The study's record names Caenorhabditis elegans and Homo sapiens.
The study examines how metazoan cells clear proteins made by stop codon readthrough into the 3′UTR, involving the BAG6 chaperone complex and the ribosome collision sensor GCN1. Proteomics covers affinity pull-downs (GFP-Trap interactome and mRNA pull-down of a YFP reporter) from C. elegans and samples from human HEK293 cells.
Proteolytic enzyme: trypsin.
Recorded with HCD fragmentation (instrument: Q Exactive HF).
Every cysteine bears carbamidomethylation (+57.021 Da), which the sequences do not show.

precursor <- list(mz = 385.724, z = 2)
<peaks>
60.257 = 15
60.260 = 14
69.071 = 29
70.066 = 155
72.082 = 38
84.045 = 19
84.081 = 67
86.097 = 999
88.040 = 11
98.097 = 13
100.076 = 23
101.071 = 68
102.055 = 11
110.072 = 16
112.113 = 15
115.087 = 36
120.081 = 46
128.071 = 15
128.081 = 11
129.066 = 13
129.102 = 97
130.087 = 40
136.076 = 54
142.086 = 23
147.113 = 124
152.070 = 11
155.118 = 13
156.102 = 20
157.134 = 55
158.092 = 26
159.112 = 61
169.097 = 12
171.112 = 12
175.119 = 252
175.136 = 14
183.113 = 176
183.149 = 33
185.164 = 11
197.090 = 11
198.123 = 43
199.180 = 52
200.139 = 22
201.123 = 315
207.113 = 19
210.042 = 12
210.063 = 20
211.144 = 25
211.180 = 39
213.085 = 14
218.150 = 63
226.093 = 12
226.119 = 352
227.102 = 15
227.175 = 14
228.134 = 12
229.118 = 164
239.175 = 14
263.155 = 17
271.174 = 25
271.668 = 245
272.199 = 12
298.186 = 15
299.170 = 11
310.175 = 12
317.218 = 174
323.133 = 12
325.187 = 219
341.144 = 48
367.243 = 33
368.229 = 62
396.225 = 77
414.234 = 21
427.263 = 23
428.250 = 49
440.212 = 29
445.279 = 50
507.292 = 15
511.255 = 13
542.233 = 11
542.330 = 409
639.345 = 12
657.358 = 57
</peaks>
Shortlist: {"IDPQVAK": "secure, 99%"}
PTMs: none
Formula: C34H59N9O11
Calculated mass: 769.4334 Da
Intensity explained: 73%
Cleavages seen: 6 of 6
Organism: Caenorhabditis elegans
Ion assignments: [(147.113, "y1"), (218.150, "y2"), (317.218, "y3"), (445.279, "y4"), (542.330, "y5"), (271.668, "y5^2"), (657.358, "y6"), (229.118, "b2"), (129.102, "y1-H2O"), (130.087, "y1-NH3"), (200.139, "y2-H2O"), (427.263, "y4-H2O"), (428.250, "y4-NH3"), (263.155, "y5-NH3^2"), (639.345, "y6-H2O"), (201.123, "a2"), (171.112, "VA internal"), (198.123, "PQ-CO internal"), (213.085, "DP internal"), (226.119, "PQ internal"), (228.134, "QV internal"), (299.170, "QVA internal"), (325.187, "PQV internal"), (341.144, "DPQ internal"), (396.225, "PQVA internal"), (440.212, "DPQV internal"), (70.066, "imm(P)"), (72.082, "imm(V)"), (84.045, "imm(Q-NH3)"), (84.081, "imm(K-NH3)"), (86.097, "imm(L/I)"), (88.040, "imm(D)"), (101.071, "imm(Q)")]